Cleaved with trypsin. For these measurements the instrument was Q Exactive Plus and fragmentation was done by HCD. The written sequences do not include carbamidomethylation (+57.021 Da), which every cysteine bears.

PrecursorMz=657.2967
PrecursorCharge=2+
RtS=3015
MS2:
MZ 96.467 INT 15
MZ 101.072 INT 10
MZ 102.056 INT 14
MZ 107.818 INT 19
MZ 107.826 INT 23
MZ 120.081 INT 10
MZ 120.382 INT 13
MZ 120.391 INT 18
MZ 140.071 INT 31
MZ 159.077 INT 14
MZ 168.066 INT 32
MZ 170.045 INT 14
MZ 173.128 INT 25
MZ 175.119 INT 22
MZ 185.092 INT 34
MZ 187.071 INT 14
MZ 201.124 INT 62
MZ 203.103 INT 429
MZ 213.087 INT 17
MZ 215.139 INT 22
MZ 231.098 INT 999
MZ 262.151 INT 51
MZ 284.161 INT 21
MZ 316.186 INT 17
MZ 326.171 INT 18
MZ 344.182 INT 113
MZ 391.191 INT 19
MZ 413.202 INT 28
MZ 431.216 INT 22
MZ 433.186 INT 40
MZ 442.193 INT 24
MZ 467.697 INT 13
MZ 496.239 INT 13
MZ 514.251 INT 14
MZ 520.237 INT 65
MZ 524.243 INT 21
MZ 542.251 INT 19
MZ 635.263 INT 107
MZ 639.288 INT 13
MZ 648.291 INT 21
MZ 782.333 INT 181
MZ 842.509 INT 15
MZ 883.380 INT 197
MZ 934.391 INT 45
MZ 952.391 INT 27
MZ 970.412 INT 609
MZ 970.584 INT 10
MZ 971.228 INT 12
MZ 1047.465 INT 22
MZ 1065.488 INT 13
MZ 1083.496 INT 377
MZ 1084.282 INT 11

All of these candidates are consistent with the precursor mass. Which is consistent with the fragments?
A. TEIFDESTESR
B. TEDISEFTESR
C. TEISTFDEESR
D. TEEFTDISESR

C.

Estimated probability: 99%
Marked peaks: 102.06 is immonium E, 120.08 is immonium F, 173.13 is int(IS-28), 175.12 is y1, 201.12 is int(IS), 203.10 is a2, 213.09 is b2-18, 231.10 is b2, 262.15 is y2, 316.19 is a3, 326.17 is b3-18, 344.18 is b3, 391.19 is y3, 413.20 is b4-18, 431.22 is b4, 433.19 is y7-18^2, 442.19 is y7^2, 514.25 is b5-18, 520.24 is y4, 542.25 is y9^2, 635.26 is y5, 648.29 is prec-18^2, 782.33 is y6, 883.38 is y7, 970.41 is y8, 1065.49 is y9-18, 1083.50 is y9